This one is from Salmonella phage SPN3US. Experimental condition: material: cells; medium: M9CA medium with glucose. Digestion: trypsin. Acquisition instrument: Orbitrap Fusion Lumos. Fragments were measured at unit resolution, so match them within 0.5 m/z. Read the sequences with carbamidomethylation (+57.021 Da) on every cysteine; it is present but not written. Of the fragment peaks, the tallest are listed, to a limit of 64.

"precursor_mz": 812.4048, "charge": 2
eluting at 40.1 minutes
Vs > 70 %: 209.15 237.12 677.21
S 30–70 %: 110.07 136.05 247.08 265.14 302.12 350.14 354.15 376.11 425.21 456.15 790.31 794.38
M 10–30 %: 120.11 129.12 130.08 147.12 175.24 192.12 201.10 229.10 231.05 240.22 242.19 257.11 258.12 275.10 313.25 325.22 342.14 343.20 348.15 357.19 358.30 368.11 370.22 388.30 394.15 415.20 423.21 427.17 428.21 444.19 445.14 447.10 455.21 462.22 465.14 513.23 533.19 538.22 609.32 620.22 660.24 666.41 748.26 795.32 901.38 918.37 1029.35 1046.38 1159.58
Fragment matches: 147.12 y1 | 348.15 y3 | 462.22 y4 | 533.19 y5 | 620.22 y6 | 677.21 y7 | 790.31 y8 | 918.37 y9 | 1046.38 y10 | 1159.58 y11 | 265.14 b2 | 394.15 b3 | 465.14 b4 | 129.12 y1-H2O | 444.19 y4-H2O | 445.14 y4-NH3 | 660.24 y7-NH3 | 901.38 y9-NH3 | 247.08 b2-H2O | 376.11 b3-H2O | 447.10 b4-H2O | 237.12 a2
Interpretation: YTEALQQIGSANNSK
Chance of being right: 0.99
Chemical formula: C68H110N20O26; Monoisotopic mass: 1622.7900 Da; Error: +3.1 ppm; Cleavages seen: 12 of 14; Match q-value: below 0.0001; Order not fixed by the main ion series: Y1-T2, N13-S14